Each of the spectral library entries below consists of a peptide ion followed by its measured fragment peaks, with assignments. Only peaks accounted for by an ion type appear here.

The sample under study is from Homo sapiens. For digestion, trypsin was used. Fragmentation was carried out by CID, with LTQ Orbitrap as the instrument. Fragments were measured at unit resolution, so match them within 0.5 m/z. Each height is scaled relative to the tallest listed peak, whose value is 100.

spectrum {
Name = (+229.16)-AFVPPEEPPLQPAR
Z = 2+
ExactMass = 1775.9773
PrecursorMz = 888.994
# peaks
[301.2, 18%] (b1)
[420.2, 15%] (a2)
[448.2, 56%] (b2)
[449.1, 21%] (b2 iso1)
[519.3, 23%] (a3)
[547.2, 100%] (b3)
[548.2, 32%] (b3 iso1)
[778.5, 55%] (y7)
[870.4, 9%] (b6)
[907.4, 10%] (y8)
[999.4, 26%] (b7)
[1230.6, 83%] (y11)
[1329.6, 6%] (y12)
}
Assignment confidence: 0.99

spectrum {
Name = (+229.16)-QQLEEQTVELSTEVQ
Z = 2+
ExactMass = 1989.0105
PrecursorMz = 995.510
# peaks
[476.3, 13%] (y4)
[563.1, 36%] (y5)
[676.3, 18%] (y6)
[805.4, 53%] (y7)
[857.3, 6%] (b5)
[904.5, 22%] (y8)
[905.6, 4%] (y8 iso1)
[968.4, 14%] (b6-NH3)
[969.2, 6%] (b6-NH3 iso1)
[985.6, 8%] (b6)
[1086.5, 10%] (b7)
[1167.6, 4%] (b8-H2O)
[1185.6, 100%] (b8)
[1186.6, 19%] (b8 iso1)
[1314.6, 45%] (b9)
[1409.7, 4%] (b10-H2O)
[1427.6, 75%] (b10)
[1428.7, 6%] (b10 iso1)
[1514.9, 6%] (b11)
[1744.8, 18%] (b13)
}
Assignment confidence: 0.99

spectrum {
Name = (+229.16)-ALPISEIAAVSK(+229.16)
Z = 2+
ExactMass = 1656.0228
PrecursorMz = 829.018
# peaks
[273.2, 5%] (a1)
[301.2, 23%] (b1)
[376.2, 18%] (y1)
[377.2, 3%] (y1 iso1)
[386.2, 8%] (a2)
[414.2, 44%] (b2)
[415.2, 5%] (b2 iso1)
[463.3, 29%] (y2)
[562.3, 12%] (y3)
[596.3, 3%] (a4)
[624.3, 9%] (b4)
[633.3, 17%] (y4)
[704.3, 24%] (y5)
[840.5, 16%] (b6)
[946.4, 8%] (y7)
[953.7, 11%] (b7)
[954.6, 4%] (b7 iso1)
[1024.5, 12%] (b8)
[1025.5, 3%] (b8 iso1)
[1033.5, 17%] (y8)
[1095.6, 13%] (b9)
[1096.5, 4%] (b9 iso1)
[1146.6, 3%] (y9)
[1194.7, 15%] (b10)
[1195.7, 3%] (b10 iso1)
[1243.7, 100%] (y10)
[1244.7, 19%] (y10 iso1)
[1281.7, 10%] (b11)
[1282.6, 5%] (b11 iso1)
[1356.8, 13%] (y11)
}
Assignment confidence: 0.99